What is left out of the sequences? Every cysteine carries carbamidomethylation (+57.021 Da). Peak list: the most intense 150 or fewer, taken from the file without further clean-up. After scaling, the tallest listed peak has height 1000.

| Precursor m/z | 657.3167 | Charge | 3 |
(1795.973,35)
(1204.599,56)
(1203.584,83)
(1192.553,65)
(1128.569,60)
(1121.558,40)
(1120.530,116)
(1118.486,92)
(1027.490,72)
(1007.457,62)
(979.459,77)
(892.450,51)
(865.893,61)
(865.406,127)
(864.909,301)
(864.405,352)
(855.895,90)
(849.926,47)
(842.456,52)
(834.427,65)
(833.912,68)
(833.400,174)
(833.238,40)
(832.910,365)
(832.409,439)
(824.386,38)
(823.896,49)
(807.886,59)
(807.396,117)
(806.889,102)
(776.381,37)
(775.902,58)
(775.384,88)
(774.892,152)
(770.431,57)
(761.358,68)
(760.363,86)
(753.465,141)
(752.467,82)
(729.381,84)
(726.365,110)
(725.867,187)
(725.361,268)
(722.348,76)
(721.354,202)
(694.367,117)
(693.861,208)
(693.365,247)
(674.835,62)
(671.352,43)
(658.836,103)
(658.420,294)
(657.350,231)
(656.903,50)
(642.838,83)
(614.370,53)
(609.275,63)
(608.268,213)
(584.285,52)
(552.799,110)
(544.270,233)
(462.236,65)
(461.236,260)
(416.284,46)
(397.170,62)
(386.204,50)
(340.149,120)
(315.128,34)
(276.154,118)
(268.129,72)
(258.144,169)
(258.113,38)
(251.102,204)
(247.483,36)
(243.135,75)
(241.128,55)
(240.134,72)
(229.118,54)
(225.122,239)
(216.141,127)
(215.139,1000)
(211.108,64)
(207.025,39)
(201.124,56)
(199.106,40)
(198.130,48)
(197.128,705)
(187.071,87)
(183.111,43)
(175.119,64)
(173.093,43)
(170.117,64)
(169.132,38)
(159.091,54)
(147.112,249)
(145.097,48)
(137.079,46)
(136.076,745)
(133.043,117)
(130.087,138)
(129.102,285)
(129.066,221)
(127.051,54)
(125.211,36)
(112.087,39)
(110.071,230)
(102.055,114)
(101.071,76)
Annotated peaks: a2 = 215.139 | immonium Y = 136.076 | y14-CH4SO++ = 832.409 | y14-CH4SO++ M+1 = 832.910 | y14++ = 864.405 | y14++ M+1 = 864.909 | y1-H2O = 129.102 | y12++ = 725.361 | y4 = 461.236 | y1 = 147.112 | y12-CH4SO++ = 693.365 | b2-H2O = 225.122 | y5-CH4SO = 544.270 | y6-CH4SO = 657.350 | y5 = 608.268 | y12-CH4SO++ M+1 = 693.861 | y6 = 721.354 | y12++ M+1 = 725.867 | y2-H2O = 258.144 | y13-CH4SO++ = 774.892 | y1-NH3 = 130.087 | y14++ M+2 = 865.406 | a2 M+1 = 216.141 | b3-H2O = 340.149 | y2 = 276.154 | immonium C(cam) = 133.043 | y12-CH4SO++ M+2 = 694.367 | y13++ M+1 = 807.396 | a1 = 102.055 | y12++ M+2 = 726.365 | y13++ = 806.889 | b9-H2O = 1118.486 | y14-NH3++ = 855.895 | b6-H2O = 760.363 | y11-CH4SO++ = 642.838 | immonium Q = 101.071 | b2 = 243.135 | y4 M+1 = 462.236 | y7 = 834.427 | y10 = 1192.553 | y5 M+1 = 609.275 | y11++ = 674.835 | y10-CH4SO = 1128.569 | internal ID-CO = 201.124 | internal ID = 229.118 | y3-H2O = 386.204 | immonium Y M+1 = 137.079 | internal PT = 199.106 | immonium R-NH3 = 112.087 | internal GQE = 315.128
Proposed sequence: EIDYTRPTCILM(ox)GQEK [99%]
PTMs: oxidation on M12
Formula: C83H136N22O29S2
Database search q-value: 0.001
Observed mass: 1968.928 Da

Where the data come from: Proteolytic enzyme: trypsin. Fragmentation was carried out by HCD, with Q Exactive HF as the instrument.